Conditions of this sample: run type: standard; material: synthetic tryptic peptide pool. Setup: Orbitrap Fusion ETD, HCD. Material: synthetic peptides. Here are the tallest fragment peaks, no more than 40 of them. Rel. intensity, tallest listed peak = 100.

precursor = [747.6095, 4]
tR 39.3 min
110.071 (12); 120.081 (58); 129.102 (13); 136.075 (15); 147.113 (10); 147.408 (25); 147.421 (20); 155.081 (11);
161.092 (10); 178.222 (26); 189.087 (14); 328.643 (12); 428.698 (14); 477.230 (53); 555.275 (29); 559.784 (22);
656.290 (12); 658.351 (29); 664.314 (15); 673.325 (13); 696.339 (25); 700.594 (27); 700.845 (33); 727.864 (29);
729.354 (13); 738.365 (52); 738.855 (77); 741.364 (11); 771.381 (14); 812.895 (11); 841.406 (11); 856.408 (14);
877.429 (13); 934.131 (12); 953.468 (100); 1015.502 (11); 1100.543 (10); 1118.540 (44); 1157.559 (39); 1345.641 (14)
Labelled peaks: 147.113 = y1; 856.408 = y7; 953.468 = y8; 477.230 = y8(2+); 727.864 = y13(2+); 771.381 = y14(2+); 700.594 = y27(4+); 189.087 = b2; 1157.559 = b12; 129.102 = y1-H2O; 161.092 = a2; 155.081 = internal PG; 110.071 = immonium H; 120.081 = immonium F; 136.075 = immonium Y; 700.845 = y27(4+) isotope
Proposed sequence: TSPGGSYGHLSIGTMSPSLGFPAQMNHQK
Confidence: probable
Formula: C129H199N37O41S2
Intensity explained: 47%
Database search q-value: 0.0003
Cleavage: one end was not made by the enzyme
Residues whose order the peaks leave open: T1-S2, P3-I12, G13-M15, P17-F21, A23-Q28